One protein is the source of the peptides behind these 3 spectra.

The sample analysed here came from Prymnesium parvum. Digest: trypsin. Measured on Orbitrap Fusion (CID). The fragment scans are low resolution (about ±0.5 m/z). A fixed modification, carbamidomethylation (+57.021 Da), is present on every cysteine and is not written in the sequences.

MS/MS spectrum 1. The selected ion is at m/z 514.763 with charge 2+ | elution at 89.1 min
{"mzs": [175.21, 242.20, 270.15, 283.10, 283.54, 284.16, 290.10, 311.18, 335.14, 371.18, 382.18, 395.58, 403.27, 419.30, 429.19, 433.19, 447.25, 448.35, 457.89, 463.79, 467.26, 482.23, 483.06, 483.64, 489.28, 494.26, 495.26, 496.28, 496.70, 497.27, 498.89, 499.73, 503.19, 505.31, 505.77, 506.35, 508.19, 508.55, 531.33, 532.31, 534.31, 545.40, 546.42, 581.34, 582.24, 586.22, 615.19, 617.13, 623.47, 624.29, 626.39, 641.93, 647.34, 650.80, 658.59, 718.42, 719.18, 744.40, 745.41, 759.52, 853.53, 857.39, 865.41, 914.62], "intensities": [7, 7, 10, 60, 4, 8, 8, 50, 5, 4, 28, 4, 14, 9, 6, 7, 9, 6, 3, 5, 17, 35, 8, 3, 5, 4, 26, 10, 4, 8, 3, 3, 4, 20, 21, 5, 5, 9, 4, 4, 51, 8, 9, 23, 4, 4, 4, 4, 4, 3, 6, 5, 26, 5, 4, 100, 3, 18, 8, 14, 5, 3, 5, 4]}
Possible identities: {"YFAIMLDR": "99%"}
Interpreted peaks: {"y1+": 175.21, "a2+": 283.10, "y2+": 290.10, "b2+": 311.18, "b3+": 382.18, "y3+": 403.27, "a4+": 467.26, "b4+": 495.26, "b4+ 13C": 496.28, "precursor-H2O++": 505.77, "y4+": 534.31, "b5+": 626.39, "y5+": 647.34, "y6+": 718.42, "y7+": 865.41}

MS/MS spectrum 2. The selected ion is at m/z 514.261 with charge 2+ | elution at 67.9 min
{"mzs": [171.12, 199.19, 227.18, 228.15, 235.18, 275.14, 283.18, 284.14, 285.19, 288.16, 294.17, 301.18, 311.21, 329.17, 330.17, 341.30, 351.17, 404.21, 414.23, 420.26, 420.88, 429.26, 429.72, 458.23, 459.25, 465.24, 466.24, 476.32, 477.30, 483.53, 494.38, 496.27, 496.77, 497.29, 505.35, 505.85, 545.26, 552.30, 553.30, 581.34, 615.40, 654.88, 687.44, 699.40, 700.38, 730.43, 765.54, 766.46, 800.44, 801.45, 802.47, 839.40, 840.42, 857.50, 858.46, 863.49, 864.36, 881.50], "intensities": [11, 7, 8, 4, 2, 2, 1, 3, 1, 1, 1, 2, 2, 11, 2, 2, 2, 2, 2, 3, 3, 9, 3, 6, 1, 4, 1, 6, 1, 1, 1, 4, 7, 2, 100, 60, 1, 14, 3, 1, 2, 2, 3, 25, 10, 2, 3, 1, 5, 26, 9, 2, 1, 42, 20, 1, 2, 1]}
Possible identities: {"GLGTFSNGFK": "99%"}
Interpreted peaks: {"b2+": 171.12, "b3+": 228.15, "a4+": 301.18, "b4+": 329.17, "y3+": 351.17, "y8-H2O++": 420.26, "y8++": 429.26, "b5-H2O+": 458.23, "b5-H2O+ 13C": 459.25, "y4+": 465.24, "y4+ 13C": 466.24, "b5+": 476.32, "b5+ 13C": 477.30, "precursor-H2O++": 505.35, "y5+": 552.30, "y5+ 13C": 553.30, "y6+": 699.40, "y6+ 13C": 700.38, "y7+": 800.44, "y8+": 857.50, "y8+ 13C": 858.46}

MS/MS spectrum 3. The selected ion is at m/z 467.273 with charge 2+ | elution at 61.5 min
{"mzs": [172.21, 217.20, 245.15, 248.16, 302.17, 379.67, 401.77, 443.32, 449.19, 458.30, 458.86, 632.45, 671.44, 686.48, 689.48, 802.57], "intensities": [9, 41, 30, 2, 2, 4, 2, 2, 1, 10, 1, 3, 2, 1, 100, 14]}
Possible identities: {"MLGGTLITK": "99%"}
Interpreted peaks: {"a2+": 217.20, "b2+": 245.15, "y2+": 248.16, "b3+": 302.17, "precursor-H2O++": 458.30, "y6+": 632.45, "y7-H2O+": 671.44, "b7+": 686.48, "y7+": 689.48, "y8+": 802.57}

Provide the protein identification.
Succinate--CoA ligase [ADP-forming] subunit beta, mitochondrial (AB1Y20_012621, A0AB34IL53).

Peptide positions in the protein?
GLGTFSNGFK (73-82), MLGGTLITK (100-108), YFAIMLDR (133-140).

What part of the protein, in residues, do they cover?
Coverage by residue: 27 of 408 (7%).